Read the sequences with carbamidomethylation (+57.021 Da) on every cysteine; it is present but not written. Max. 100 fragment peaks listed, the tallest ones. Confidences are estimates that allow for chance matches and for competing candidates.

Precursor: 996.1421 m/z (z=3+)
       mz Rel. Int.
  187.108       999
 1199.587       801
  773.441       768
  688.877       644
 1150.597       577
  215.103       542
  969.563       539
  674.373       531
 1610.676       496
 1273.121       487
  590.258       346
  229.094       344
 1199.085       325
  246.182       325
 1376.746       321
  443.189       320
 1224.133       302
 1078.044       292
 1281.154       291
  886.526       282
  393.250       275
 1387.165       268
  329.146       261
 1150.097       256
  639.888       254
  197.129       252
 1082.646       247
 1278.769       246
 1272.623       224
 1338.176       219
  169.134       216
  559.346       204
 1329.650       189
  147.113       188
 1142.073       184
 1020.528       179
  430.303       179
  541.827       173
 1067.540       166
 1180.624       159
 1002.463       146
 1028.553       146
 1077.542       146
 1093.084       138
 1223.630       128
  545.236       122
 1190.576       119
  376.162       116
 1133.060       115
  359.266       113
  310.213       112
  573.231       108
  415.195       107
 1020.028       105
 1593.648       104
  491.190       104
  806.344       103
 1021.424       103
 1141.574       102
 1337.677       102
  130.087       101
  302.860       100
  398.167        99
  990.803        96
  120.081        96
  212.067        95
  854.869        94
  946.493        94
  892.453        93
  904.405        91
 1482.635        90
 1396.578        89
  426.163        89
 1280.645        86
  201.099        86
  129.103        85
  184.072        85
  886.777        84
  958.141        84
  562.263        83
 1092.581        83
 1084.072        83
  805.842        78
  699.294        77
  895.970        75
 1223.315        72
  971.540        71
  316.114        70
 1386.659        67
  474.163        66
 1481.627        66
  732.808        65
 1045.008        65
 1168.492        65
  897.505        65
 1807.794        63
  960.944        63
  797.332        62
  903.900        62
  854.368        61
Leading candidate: DVNNFDQDFTREEPVLT(ph)LVDEAIVK (prob. 99%)
Calculated monoisotopic mass: 2985.4009 Da
Bond coverage: 22 of 24
Species: Homo sapiens
Measured neutral mass: 2985.404 Da
Matched peaks: 187.108 -> a2; 1199.587 -> y20^2 13C; 773.441 -> y7; 688.877 -> y12^2; 1150.597 -> y20-H3PO4^2 13C; 215.103 -> b2; 969.563 -> y9-H3PO4; 674.373 -> y6; 1610.676 -> b13; 1273.121 -> y21^2 13C; 590.258 -> b5; 229.094 -> int(NN); 1199.085 -> y20^2; 246.182 -> y2; 1376.746 -> y12; 443.189 -> b4; 1224.133 -> y21-H3PO4^2 13C; 1078.044 -> y18^2 13C; 886.526 -> y8; 329.146 -> b3; 1150.097 -> y20-H3PO4^2; 639.888 -> y12-H3PO4^2; 197.129 -> int(PV); 1082.646 -> y10-H3PO4; 1278.769 -> y12-H3PO4; 1272.623 -> y21^2; 1338.176 -> y23-H3PO4^2 13C; 169.134 -> int(PV-CO); 559.346 -> y5; 1329.650 -> y22^2; 147.113 -> y1; 1142.073 -> y19^2 13C; 1020.528 -> y17^2 13C; 430.303 -> y4; 541.827 -> y10-H3PO4^2; 1067.540 -> y9; 1180.624 -> y10; 1028.553 -> y18-H3PO4^2; 1077.542 -> y18^2; 1093.084 -> y19-H3PO4^2 13C; 1223.630 -> y21-H3PO4^2; 1190.576 -> y20-NH3^2; 376.162 -> int(NNF); 1133.060 -> y19-NH3^2; 359.266 -> y3; 310.213 -> int(PVL); 573.231 -> b5-NH3; 415.195 -> a4; 1020.028 -> y17^2; 1593.648 -> b13-NH3; 491.190 -> int(NNFD); 806.344 -> b13^2 13C; 1141.574 -> y19^2; 1337.677 -> y23-H3PO4^2; 130.087 -> y1-NH3; 120.081 -> immonium F; 854.869 -> b14^2 13C; 946.493 -> y16^2; 904.405 -> b15^2 13C; 1482.635 -> b12 13C; 426.163 -> b4-NH3; 1280.645 -> y22-H3PO4^2; 201.099 -> int(NN-CO); 129.103 -> y1-H2O; 562.263 -> a5; 1092.581 -> y19-H3PO4^2; 805.842 -> b13^2; 895.970 -> y15^2; 316.114 -> int(DEA); 1386.659 -> y23^2; 1481.627 -> b12; 732.808 -> b12-NH3^2; 897.505 -> y16-H3PO4^2; 797.332 -> b13-NH3^2; 903.900 -> b15^2; 854.368 -> b14^2

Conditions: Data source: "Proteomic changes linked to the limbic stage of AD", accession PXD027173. Source species: Homo sapiens. Experimental condition: material: brain tissue, entorhinal cortex; clinical group: Alzheimer's disease (Braak stage III-IV); extract: Fe(III)-IMAC phosphopeptide enrichment. Proteins were digested with trypsin. Run on Q Exactive HF, fragmented with HCD.